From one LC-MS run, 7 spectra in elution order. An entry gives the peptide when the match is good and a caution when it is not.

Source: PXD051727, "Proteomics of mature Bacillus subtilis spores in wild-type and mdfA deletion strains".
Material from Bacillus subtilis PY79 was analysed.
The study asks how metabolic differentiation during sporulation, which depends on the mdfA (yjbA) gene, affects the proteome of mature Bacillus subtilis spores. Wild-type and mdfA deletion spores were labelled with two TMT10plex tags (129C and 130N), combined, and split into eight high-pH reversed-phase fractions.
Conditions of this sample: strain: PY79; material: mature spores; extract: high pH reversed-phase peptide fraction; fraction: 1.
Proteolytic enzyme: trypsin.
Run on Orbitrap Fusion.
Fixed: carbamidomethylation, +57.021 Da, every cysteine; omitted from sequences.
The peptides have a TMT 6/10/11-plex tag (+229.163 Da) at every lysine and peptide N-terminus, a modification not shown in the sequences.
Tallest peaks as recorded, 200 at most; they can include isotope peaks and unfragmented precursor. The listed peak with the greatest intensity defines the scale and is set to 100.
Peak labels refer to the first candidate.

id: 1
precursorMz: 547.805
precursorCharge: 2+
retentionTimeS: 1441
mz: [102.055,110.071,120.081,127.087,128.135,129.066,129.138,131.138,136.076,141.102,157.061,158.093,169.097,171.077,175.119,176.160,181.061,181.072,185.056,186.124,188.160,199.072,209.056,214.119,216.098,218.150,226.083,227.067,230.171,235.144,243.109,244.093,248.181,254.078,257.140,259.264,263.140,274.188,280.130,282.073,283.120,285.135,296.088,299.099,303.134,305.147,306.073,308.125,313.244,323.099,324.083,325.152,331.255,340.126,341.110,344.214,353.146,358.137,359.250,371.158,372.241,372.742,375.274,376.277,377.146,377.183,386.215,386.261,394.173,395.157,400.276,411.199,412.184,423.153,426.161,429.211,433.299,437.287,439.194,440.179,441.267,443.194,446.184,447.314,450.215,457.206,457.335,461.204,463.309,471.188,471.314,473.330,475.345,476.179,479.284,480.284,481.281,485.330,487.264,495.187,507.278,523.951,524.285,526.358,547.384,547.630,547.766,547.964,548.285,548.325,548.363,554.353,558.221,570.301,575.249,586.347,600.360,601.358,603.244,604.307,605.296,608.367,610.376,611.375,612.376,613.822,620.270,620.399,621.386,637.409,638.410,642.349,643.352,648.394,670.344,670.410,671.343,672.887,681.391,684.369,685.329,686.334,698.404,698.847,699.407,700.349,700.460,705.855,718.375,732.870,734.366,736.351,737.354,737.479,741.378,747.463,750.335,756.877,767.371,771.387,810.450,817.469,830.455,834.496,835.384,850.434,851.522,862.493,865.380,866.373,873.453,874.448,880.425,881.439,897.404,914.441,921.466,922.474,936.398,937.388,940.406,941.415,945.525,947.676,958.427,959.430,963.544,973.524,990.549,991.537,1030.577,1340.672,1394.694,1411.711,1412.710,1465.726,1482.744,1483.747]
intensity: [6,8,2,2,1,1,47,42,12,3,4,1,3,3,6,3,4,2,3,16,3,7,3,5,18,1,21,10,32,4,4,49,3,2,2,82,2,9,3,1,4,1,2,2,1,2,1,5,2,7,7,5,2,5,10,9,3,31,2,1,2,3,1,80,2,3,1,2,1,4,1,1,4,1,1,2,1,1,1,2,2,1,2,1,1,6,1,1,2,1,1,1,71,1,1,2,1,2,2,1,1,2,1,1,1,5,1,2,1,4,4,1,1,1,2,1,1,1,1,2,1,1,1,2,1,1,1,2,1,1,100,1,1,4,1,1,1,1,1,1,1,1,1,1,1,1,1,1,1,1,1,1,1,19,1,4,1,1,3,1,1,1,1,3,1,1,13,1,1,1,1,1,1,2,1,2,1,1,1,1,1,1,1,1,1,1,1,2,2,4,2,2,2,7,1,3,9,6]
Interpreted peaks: -
Putative peptide: unassigned

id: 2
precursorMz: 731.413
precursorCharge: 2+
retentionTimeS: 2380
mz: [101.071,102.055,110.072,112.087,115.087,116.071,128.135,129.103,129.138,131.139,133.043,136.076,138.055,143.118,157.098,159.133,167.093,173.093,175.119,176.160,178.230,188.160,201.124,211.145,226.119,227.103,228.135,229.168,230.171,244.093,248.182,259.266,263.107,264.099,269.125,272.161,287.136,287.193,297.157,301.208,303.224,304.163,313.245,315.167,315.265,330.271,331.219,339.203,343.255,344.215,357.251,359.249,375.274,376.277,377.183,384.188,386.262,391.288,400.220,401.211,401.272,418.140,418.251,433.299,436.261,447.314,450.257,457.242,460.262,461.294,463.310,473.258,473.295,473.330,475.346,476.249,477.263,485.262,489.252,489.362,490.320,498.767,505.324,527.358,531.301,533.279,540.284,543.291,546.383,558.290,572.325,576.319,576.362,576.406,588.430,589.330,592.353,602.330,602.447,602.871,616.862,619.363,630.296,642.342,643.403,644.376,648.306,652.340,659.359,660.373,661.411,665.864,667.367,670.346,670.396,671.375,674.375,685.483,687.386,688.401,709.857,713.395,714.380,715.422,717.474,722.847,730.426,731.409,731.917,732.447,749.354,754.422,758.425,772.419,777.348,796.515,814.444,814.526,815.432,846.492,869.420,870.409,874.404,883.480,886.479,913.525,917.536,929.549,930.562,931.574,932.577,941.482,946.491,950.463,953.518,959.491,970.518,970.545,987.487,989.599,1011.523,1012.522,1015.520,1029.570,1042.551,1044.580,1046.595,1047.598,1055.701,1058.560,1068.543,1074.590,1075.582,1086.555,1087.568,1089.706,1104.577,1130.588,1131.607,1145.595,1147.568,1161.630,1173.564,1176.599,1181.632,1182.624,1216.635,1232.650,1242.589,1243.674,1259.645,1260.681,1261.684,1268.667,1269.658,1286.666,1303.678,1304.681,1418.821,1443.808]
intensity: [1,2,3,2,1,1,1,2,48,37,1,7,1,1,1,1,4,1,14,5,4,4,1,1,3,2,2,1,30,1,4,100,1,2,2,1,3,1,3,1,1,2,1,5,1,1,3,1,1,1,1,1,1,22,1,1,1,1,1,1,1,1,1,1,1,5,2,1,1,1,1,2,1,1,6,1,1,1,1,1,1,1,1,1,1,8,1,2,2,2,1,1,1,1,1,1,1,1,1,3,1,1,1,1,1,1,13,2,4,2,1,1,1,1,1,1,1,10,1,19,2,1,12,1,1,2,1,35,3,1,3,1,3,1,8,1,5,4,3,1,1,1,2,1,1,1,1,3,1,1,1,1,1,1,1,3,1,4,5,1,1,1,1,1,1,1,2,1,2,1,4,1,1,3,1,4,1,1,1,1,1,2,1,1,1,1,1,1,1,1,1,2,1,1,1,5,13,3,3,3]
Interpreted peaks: 101.07 (imm Q), 102.06 (imm E), 128.14 (reporter ion), 129.14 (reporter ion), 131.14 (reporter ion), 230.17 (tag ion), 287.19 (b1), 359.25 (y1-NH3), 376.28 (y1), 475.35 (y2), 588.43 (y3), 874.40 (b6), 931.57 (y6), 932.58 (y6 isotope), 959.49 (a7), 987.49 (b7), 1029.57 (y7-NH3), 1046.60 (y7), 1047.60 (y7 isotope), 1058.56 (a8), 1068.54 (b8-H2O), 1086.56 (b8), 1087.57 (b8 isotope)
Putative peptide: GEDTQNLVK
Probability correct: 50%

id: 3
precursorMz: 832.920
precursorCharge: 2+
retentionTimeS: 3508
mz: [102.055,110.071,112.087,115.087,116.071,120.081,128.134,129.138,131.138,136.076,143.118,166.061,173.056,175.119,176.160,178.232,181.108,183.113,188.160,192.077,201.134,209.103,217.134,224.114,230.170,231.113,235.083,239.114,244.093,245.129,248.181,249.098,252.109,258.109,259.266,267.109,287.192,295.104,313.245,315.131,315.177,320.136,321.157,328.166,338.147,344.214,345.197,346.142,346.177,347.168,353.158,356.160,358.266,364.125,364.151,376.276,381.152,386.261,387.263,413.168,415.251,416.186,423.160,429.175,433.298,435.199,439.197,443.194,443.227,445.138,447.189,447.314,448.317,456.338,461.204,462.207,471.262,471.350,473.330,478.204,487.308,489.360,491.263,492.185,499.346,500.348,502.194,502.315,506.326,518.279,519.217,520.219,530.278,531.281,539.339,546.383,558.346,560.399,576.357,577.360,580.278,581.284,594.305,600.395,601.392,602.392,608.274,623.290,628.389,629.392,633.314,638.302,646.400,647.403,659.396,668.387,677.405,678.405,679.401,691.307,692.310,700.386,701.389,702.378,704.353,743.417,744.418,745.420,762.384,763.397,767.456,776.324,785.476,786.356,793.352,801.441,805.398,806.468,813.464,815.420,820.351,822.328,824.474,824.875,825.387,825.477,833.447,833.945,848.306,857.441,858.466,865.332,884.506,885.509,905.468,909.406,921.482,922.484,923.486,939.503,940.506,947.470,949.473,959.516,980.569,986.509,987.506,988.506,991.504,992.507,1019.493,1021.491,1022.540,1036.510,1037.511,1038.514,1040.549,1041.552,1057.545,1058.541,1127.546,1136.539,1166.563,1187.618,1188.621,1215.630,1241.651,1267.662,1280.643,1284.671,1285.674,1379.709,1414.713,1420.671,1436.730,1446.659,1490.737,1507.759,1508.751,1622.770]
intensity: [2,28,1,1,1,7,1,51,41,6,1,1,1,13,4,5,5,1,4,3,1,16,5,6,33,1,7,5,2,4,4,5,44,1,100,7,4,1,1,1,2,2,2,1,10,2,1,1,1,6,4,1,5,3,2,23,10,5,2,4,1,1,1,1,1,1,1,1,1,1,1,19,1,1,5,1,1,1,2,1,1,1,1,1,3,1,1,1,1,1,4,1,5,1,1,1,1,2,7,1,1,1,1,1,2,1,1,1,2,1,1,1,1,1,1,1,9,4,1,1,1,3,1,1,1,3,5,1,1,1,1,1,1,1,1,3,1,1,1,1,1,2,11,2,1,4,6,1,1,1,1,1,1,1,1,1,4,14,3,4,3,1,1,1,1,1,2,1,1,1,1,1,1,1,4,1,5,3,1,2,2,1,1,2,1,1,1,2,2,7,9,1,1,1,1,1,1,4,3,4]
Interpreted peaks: -
Putative peptide: not identified
Some peaks fit a peptide that may have been co-isolated: NADLGLAFDGDGDR/2 at m/z 832.91, with 175.12 (y1), 347.17 (y3), 415.25 (b2), 519.22 (y5), 530.28 (b3), 700.39 (b5), 813.46 (b6), 884.51 (b7)

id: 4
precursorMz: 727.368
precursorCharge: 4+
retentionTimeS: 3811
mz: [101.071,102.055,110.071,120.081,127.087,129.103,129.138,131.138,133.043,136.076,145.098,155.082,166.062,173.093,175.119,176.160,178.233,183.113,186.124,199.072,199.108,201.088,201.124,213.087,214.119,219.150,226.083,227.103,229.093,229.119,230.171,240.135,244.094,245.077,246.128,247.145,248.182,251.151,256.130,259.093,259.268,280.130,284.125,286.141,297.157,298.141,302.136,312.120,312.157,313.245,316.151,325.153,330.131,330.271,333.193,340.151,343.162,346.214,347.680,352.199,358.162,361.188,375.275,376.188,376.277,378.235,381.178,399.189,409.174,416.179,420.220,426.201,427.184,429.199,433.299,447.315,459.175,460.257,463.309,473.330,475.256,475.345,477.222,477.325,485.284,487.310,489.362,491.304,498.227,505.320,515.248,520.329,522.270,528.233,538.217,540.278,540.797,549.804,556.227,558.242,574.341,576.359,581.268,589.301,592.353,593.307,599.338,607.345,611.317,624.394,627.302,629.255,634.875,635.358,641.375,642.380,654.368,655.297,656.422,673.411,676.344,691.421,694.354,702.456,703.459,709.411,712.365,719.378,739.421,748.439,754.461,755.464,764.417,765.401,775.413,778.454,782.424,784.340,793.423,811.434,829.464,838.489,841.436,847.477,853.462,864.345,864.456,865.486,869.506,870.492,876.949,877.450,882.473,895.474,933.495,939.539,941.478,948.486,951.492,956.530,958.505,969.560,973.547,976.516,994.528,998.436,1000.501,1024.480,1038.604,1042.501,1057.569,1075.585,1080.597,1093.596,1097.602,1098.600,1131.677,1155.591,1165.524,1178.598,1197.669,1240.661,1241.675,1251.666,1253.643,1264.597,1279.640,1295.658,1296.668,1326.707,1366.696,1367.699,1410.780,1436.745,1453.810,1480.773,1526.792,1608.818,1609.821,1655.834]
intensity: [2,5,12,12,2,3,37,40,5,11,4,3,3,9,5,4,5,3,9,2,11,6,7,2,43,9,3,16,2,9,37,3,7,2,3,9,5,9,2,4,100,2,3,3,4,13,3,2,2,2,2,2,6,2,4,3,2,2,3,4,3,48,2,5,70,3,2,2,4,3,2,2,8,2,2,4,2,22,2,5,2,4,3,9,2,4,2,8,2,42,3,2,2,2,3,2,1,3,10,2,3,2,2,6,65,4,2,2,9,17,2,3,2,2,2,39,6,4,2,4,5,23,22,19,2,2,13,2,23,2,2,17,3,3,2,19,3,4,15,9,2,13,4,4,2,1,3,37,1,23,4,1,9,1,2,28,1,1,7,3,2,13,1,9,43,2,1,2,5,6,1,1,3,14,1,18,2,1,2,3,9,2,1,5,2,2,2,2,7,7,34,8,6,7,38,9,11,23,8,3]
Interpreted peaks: -
Putative peptide: unidentified

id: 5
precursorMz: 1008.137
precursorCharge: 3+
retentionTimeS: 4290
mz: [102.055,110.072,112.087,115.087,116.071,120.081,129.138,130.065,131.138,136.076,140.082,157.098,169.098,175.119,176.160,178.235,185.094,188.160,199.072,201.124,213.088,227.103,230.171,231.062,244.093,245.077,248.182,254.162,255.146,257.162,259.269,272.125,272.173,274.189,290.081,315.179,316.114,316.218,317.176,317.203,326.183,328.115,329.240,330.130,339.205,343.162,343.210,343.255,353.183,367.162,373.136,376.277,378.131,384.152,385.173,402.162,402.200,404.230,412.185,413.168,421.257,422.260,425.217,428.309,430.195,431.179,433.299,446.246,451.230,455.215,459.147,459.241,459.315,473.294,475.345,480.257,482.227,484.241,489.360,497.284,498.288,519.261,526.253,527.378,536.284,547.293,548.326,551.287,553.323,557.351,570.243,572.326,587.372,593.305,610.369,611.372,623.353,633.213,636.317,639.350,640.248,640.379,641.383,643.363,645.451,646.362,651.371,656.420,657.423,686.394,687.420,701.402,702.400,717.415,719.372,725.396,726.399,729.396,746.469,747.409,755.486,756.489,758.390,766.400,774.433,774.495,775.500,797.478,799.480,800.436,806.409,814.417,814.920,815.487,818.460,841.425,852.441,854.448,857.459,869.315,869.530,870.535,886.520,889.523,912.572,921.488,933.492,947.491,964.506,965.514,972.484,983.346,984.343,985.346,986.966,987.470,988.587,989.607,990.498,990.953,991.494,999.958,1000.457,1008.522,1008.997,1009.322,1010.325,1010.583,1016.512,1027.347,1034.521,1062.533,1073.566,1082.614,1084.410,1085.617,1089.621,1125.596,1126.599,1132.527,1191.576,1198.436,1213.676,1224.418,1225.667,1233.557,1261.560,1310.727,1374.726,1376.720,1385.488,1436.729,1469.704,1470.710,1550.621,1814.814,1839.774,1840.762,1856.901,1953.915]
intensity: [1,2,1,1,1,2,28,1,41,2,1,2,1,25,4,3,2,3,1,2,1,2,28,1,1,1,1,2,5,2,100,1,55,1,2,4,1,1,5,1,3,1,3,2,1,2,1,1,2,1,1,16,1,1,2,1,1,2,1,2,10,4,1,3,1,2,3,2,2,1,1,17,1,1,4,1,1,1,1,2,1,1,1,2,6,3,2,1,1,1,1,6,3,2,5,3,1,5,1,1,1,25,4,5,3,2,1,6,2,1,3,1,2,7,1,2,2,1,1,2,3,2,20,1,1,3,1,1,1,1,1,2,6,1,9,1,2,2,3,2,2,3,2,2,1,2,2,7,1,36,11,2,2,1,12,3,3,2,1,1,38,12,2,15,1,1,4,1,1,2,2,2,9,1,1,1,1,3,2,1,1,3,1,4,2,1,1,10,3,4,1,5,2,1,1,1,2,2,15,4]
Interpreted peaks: -
Putative peptide: no confident match

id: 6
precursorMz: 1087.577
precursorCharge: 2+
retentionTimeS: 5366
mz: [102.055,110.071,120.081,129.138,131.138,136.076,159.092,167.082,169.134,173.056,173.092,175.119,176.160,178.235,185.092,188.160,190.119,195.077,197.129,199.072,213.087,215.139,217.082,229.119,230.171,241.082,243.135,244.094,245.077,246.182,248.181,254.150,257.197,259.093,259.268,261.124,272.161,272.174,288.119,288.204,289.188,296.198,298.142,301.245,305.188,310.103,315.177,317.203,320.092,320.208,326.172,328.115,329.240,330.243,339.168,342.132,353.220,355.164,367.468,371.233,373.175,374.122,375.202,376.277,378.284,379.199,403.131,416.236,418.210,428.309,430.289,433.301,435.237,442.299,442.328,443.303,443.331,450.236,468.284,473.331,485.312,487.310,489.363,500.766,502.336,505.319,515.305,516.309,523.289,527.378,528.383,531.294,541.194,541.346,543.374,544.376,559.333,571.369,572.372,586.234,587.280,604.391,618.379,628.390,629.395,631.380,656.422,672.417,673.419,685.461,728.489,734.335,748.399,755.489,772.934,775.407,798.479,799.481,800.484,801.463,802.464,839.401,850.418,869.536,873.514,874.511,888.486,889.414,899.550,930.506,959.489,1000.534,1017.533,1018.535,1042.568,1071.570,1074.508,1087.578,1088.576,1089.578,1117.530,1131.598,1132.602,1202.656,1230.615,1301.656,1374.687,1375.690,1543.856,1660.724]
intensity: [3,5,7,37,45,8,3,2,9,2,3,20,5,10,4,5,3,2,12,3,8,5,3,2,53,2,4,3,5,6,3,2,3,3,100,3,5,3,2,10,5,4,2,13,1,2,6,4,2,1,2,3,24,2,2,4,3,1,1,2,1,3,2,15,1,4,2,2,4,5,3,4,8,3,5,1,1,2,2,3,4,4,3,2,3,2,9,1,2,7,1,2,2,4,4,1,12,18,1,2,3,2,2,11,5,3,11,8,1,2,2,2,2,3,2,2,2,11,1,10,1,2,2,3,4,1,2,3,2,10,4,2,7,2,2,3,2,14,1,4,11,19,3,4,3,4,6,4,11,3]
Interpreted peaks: -
Putative peptide: none found

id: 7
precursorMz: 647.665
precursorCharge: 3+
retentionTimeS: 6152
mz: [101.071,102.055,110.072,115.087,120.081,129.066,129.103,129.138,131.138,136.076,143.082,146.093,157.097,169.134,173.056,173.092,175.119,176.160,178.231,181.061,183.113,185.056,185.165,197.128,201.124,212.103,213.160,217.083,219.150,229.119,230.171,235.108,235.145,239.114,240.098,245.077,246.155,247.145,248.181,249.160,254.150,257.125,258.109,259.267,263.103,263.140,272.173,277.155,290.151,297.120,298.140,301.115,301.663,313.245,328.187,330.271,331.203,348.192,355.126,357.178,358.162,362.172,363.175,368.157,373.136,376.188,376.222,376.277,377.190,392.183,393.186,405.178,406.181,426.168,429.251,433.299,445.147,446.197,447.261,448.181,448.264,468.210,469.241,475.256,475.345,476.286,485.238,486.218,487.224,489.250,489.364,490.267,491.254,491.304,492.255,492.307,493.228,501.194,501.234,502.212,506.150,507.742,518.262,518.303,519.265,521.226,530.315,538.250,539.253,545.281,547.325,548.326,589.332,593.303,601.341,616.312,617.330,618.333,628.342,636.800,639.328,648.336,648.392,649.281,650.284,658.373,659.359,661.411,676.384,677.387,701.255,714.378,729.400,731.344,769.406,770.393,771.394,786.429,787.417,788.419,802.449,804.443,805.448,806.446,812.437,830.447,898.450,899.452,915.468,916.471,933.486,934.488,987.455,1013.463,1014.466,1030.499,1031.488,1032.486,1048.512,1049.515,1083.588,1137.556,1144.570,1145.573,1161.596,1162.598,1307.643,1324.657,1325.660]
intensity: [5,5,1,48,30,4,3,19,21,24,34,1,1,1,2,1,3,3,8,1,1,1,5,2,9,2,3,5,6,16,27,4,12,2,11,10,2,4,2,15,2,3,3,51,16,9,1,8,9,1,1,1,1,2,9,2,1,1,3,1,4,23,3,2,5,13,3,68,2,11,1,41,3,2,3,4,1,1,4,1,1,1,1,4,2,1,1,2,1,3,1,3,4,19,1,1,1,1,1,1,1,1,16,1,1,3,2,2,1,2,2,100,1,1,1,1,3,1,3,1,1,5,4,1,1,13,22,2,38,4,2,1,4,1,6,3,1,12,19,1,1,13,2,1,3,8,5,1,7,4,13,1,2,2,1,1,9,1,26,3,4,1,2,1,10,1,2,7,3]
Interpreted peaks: -
Putative peptide: no peptide assigned